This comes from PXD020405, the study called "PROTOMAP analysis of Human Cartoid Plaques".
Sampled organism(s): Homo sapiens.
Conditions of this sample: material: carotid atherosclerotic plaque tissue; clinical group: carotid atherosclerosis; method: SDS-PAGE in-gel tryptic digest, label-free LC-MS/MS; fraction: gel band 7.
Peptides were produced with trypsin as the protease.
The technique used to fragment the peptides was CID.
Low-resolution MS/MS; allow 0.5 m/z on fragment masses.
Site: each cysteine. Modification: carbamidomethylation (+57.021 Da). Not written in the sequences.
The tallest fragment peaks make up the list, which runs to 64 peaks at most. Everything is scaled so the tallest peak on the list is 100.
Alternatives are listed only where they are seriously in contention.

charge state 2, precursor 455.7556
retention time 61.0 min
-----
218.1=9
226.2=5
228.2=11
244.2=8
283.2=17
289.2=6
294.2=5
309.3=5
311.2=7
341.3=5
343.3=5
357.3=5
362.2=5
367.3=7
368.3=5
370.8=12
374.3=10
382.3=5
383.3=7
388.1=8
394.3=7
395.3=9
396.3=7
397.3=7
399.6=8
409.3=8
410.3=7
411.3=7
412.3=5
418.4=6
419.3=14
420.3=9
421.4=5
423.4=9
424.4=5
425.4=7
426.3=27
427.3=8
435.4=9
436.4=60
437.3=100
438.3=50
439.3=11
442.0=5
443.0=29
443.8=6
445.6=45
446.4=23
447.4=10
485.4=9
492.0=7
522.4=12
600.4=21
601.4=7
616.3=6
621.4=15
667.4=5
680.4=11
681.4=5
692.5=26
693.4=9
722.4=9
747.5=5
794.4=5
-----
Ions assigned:
244.2: y2+
357.3: y3+
485.4: y4+
600.4: y5+
311.2: b2+
426.3: b3+
667.4: b5+
226.2: y2-H2O+
283.2: a2+
427.3: b3+ 13C
601.4: y5+ 13C
Matches:
- YFDKLPK [90%]
Monoisotopic mass: 909.4960 Da
Matched intensity: 15%
Cleavages seen: 4 of 6
Species: Homo sapiens
Order not shown by the fragments: Y1-F2, P6-K7